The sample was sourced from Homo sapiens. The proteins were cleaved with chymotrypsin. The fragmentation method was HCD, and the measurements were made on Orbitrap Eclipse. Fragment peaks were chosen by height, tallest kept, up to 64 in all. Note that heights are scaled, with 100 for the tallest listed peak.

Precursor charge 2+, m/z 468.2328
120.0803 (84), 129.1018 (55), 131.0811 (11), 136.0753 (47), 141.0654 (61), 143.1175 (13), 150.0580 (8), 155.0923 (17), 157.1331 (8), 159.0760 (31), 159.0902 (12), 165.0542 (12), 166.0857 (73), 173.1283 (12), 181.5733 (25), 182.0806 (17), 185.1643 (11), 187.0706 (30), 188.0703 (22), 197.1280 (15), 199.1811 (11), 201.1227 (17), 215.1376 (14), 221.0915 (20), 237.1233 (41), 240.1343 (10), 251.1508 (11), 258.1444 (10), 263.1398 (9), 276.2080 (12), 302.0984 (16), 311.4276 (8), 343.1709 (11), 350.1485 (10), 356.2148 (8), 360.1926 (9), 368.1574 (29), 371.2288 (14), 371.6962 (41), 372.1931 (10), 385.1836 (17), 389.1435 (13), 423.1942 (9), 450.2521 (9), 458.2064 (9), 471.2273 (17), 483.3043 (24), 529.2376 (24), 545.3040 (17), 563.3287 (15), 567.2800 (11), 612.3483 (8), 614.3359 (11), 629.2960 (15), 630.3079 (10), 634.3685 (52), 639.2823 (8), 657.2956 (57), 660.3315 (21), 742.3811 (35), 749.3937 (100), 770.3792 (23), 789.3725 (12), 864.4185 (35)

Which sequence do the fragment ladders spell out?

Precursor: m/z 468.2328; charge: 2+; neutral mass: 934.451 Da.

y ions: C-terminus first, starting mass water plus a proton (19.018):
y1 166.0857: +147.0679 = F
y(n) 563.3287: +397.2430 = a gap of unknown composition
y(n) 634.3685: +71.0398 = A
y(n) 749.3937: +115.0252 = D
y(n) 864.4185: +115.0248 = D
From: last y ion; to: whole peptide (MH+); difference: 71.04 = A

b ladder as read from the N-terminus, with a proton (1.007) as the base:
b(n) 187.0706: +186.0633 = maybe W, or A + D, or E + G; order not shown
b(n) 302.0984: +115.0278 = D
b(n) 529.2376: +227.1392 = maybe A + R, or L/I + N, or Q + V; order not shown
b(n) 657.2956: +128.0580 = Q
b(n) 770.3792: +113.0836 = L/I
From the last b ion to the whole peptide (MH+, less water): 147.07 = F

Between the cleavages of b 529.2376 and y 563.3287, by the precursor mass: 156.10 = R

The matched peptide reads ADDARQLF and has a calculated mass of 934.451 Da. The mass differences alone cannot distinguish L from I.

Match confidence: near certain
Annotated peaks: {"y1": 166.0857, "y4": 563.3287, "y5": 634.3685, "y6": 749.3937, "y7": 864.4185, "b2": 187.0706, "b3": 302.0984, "b5": 529.2376, "b6": 657.2956, "b7": 770.3792, "b6-H2O": 639.2823, "a2": 159.0760, "a6": 629.2960, "a7": 742.3811, "internal-DAR": 343.1709, "internal-DARQ": 471.2273, "F immonium": 120.0803}